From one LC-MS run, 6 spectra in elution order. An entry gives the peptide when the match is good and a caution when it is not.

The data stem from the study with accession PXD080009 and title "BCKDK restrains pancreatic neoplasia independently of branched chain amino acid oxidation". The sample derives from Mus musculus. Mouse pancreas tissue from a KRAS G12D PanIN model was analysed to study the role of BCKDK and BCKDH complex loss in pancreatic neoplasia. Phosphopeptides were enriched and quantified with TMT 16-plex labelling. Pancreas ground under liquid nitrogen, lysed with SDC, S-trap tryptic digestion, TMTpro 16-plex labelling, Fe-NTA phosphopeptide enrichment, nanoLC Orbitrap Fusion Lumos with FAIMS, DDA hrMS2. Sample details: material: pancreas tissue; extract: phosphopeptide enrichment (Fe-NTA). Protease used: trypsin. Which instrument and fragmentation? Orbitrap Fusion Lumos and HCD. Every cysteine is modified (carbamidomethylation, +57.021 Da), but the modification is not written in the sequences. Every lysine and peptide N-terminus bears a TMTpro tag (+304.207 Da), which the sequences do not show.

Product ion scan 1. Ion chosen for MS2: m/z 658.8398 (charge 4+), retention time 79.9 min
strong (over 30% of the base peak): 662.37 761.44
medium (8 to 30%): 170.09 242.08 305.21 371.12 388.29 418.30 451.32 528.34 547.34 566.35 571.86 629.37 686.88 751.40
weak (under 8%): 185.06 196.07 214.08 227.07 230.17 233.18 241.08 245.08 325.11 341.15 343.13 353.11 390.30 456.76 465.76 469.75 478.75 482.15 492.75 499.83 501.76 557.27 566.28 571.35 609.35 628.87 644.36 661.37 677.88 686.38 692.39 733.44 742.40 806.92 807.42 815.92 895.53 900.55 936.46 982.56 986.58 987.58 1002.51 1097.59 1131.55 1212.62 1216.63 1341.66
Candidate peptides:
#1 IEDVGS(-18.01)DEEDDSGKDK 80%
#2 IEDVGSD(-18.01)EEDDSGKDK 5%
The peaks do not settle the modification site.
Organism: Mus musculus; Precursor neutral mass: 2631.330 Da
Peak assignments (best match):
b3: 662.37
b4: 761.44
y5(2+): 571.86
b1: 418.30
y7(2+): 686.88
internal GS(-18.01)D: 242.08
y4(2+): 528.34
y6(2+): 629.37
y1: 451.32
b2: 547.34
y2: 566.35
tag ion: 305.21
y8(2+): 751.40
internal GS(-18.01)DE: 371.12
a4: 733.44
b7: 1002.51
y8-18(2+): 742.40
a1: 390.30
y3(2+): 499.83
y9-17(2+): 807.42
y12(2+): 936.46
y9(2+): 815.92
internal DVGS(-18.01): 341.15
y9-18(2+): 806.92
b3-18: 644.36
internal ED-18: 227.07
y7-18(2+): 677.88
internal ED: 245.08
internal DSGK: 692.39
b8: 1131.55
internal S(-18.01)D: 185.06

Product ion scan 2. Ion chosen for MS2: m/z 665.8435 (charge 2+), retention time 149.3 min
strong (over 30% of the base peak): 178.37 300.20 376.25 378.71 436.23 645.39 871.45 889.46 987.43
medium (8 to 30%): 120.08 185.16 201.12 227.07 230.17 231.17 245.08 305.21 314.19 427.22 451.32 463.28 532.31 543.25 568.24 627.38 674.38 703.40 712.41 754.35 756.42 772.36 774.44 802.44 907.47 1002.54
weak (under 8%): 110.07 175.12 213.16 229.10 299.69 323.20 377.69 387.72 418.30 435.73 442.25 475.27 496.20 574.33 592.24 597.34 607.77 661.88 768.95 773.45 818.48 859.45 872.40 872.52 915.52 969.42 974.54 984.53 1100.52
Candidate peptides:
#1 ASS(+79.97)LEDLVL 90%
#2 AS(+79.97)SLEDLVL 5%
The peaks do not settle the modification site.
Molecular formula: C49[13C]7H97N10[15N]2O22P; Precursor neutral mass: 1329.672 Da; Cleavage: one end was not made by the enzyme; Order not fixed by the main ion series: S3-E5, V8-L9
Peak assignments (best match):
b6-98: 889.46
b6: 987.43
b4-98: 645.39
b1: 376.25
b3-98: 532.31
y2: 231.17
b7-98: 1002.54
tag ion: 305.21
b5-98: 774.44
b2: 463.28
b6-18: 969.42
b5: 872.40
b7: 1100.52
y2-18: 213.16

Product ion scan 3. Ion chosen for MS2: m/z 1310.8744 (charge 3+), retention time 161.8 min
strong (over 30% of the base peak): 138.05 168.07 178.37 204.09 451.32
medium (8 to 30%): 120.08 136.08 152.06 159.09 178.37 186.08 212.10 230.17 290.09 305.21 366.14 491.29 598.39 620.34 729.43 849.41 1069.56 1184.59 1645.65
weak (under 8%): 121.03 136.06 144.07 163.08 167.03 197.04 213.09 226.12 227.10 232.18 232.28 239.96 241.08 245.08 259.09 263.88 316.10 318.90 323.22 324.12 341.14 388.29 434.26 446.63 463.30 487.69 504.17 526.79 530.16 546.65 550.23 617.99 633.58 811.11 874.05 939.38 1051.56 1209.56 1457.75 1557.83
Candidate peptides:
#1 WEGGDSNSDDYDLES(+79.97)DMSNGWDPNEMFK picked at isotope +2 25%
#2 WEGGDSNSDDYDLESDMS(+79.97)NGWDPNEMFK picked at isotope +2 25%
#3 WEGGDS(+79.97)NSDDYDLESDMSNGWDPNEMFK picked at isotope +2 15%
#4 WEGGDSNSDDYDLES(+79.97)DMSN(+0.98)GWDPNEMFK picked at isotope +1 15%
Precursor neutral mass: 3929.601 Da (M+2 peak)
Peak assignments (best match):
y1: 451.32
y2: 598.39
y6: 1069.56
tag ion: 305.21
y3: 729.43
b2: 620.34
b1: 491.29
b5: 849.41
imm Y: 136.08
imm F: 120.08
b12: 1645.65
y7: 1184.59
imm W: 159.09
internal PNE: 341.14
y6-18: 1051.56
a1: 463.30

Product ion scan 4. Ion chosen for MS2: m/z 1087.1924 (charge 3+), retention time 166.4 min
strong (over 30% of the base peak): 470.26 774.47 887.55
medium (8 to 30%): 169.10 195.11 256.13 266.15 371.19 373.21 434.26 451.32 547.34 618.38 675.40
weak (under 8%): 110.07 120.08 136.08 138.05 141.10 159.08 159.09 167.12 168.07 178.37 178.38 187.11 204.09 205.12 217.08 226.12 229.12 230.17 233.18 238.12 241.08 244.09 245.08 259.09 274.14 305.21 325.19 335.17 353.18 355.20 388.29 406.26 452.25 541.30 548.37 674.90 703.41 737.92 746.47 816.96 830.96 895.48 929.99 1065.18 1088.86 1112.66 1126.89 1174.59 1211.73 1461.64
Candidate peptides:
#1 ELAGVLPQVHGS(+79.97)WESLNEDWSAPPASV 99%
Molecular formula: C137[13C]7H217N34[15N]2O48P; Organism: Mus musculus; Precursor neutral mass: 3258.555 Da; Cleavage: one end was not made by the enzyme; Order not fixed by the main ion series: P7-Q8, S12-S21, P24-A25, S26-V27
Peak assignments:
y5: 470.26
b6: 887.55
b5: 774.47
y4: 373.21
b4: 675.40
b1: 434.26
internal AP: 169.10
internal APP: 266.15
b3: 618.38
b2: 547.34
internal SAP: 256.13
internal PP: 195.11
internal SAPP: 353.18
internal AP-28: 141.10
a5: 746.47
tag ion: 305.21
imm H: 110.07
y5-18: 452.25
b9: 1211.73
b8: 1112.66
internal PQ: 226.12
internal PQV: 325.19
y4-18: 355.20
imm W: 159.09
y2: 205.12
b14-98(2+): 895.48
b19-98(2+): 1174.59
b12-98(2+): 737.92
internal ES: 217.08
b13-98(2+): 830.96
y2-18: 187.11
y6: 541.30
b10(2+): 674.90
internal PP-28: 167.12
internal NE: 244.09
internal SA: 159.08
b11(2+): 703.41
internal ED: 245.08
a1: 406.26
internal SAP-18: 238.12

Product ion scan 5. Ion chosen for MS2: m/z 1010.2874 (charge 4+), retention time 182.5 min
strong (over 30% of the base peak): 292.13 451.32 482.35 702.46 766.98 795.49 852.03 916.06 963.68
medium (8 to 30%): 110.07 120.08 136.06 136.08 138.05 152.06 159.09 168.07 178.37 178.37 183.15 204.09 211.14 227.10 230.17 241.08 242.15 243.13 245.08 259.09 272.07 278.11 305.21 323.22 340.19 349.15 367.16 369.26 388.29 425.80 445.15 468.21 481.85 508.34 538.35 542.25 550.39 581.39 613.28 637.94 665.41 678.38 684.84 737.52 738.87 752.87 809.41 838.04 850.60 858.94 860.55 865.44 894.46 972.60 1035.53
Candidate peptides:
#1 KIIPTLEEGLQLPS(+79.97)PTATSQLPLESDAVECL 50%
#2 KIIPTLEEGLQLPSPTATSQLPLES(+79.97)DAVECL 15%
#3 KIIPTLEEGLQLPSPTATS(+79.97)QLPLESDAVECL 10%
#4 KIIPTLEEGLQLPSPTAT(+79.97)SQLPLESDAVECL 5%
The peaks do not settle the modification site.
Organism: Mus musculus; Precursor neutral mass: 4037.120 Da
Peak assignments (best match):
b9(2+): 795.49
b3(2+): 482.35
b11(2+): 916.06
b3: 963.68
b10(2+): 852.03
b8(2+): 766.98
b7(2+): 702.46
y2: 292.13
tag ion: 305.21
b6(2+): 637.94
b2: 850.60
b5(2+): 581.39
internal PLE: 340.19
internal PLESD: 542.25
b1: 737.52
b12(2+): 972.60
b1(2+): 369.26
internal PLESDA: 613.28
b2(2+): 425.80

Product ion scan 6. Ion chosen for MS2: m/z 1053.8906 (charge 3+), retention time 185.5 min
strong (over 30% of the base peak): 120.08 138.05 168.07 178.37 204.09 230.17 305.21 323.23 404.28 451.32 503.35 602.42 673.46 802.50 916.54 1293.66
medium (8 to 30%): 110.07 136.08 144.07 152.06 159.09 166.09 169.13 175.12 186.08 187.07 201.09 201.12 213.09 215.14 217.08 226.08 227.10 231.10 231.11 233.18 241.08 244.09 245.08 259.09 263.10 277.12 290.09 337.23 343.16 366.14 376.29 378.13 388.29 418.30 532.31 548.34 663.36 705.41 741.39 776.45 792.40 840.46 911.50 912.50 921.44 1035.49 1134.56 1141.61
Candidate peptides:
#1 VVVAENFDDIVNEEDKDVLIEF 90%
Molecular formula: C130[13C]14H225N27[15N]4O47; Organism: Mus musculus; Precursor neutral mass: 3158.650 Da; Cleavage: one end was not made by the enzyme; Order not fixed by the main ion series: F7-D9, I10-E21
Peak assignments:
b3: 602.42
imm F: 120.08
b4: 673.46
b2: 503.35
tag ion: 305.21
b5: 802.50
b1: 404.28
b9: 1293.66
b6: 916.54
y2-18: 277.12
a1: 376.29
internal FDD: 378.13
y1: 166.09
internal EDKD: 792.40
internal DKD: 663.36
internal VNE: 343.16